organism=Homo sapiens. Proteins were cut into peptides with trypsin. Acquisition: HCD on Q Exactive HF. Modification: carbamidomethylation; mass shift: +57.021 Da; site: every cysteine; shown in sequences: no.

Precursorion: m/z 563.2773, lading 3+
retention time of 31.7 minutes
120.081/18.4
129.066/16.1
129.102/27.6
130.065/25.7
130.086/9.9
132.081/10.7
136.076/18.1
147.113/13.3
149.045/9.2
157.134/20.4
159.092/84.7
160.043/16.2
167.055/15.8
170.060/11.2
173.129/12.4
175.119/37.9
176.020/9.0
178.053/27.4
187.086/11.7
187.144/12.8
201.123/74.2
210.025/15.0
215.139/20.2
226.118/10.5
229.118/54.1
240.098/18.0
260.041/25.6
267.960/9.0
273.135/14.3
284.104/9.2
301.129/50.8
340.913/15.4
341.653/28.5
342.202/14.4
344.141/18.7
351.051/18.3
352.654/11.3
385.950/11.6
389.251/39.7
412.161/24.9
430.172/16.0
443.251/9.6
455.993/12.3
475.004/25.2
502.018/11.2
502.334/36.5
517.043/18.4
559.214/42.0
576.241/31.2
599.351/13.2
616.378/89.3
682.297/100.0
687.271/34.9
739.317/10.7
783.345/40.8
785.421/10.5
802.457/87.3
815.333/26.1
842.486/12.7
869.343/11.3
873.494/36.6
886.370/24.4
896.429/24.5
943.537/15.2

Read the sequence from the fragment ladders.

At charge 3+, a precursor m/z of 563.2773 gives a neutral mass of 1686.810 Da.

y-ion series, C-terminus onward, starting at 19.018 (water plus a proton):
y1 175.119: +156.101 = R
y3 389.251: +214.132 = a gap (could be L/I + T, in either order)
y4 502.334: +113.083 = L/I
y5 616.378: +114.044 = N
y6 802.457: +186.079 = W
y7 873.494: +71.037 = A
Subtract the last y ion from the whole peptide (MH+): 814.32 = a stretch that the mass alone does not identify

With a proton (1.007) as the starting point, the b ladder from the N-terminus reads:
b2 301.129: +300.122 = a gap (could be H + Y, or N + W, in either order)
b3 430.172: +129.043 = E
b4 559.214: +129.042 = E
b5 687.271: +128.057 = Q
b6 815.333: +128.062 = Q
b7 886.370: +71.037 = A

Putting the steps together: <300.122>EEQQAWNL<214.132>R. This is not a full sequence. L is written for L/I.

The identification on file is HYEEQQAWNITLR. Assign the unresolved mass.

300.122 Da is HY, whose residues add up to 300.122.
214.132 Da is TL, whose residues add up to 214.132.
Its calculated mass is 1686.811 Da, and the precursor gives 1686.810.

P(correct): 0.99
Annotated peaks: 175.12 [y1]; 389.25 [y3]; 502.33 [y4]; 616.38 [y5]; 802.46 [y6]; 873.49 [y7]; 301.13 [b2]; 430.17 [b3]; 559.21 [b4]; 687.27 [b5]; 344.14 [b5²⁺]; 815.33 [b6]; 886.37 [b7]; 599.35 [y5-NH3]; 412.16 [b3-H2O]; 869.34 [b7-NH3]; 273.14 [a2]; 187.14 [internal IT-CO]; 215.14 [internal IT]; 136.08 [imm Y]; 159.09 [imm W]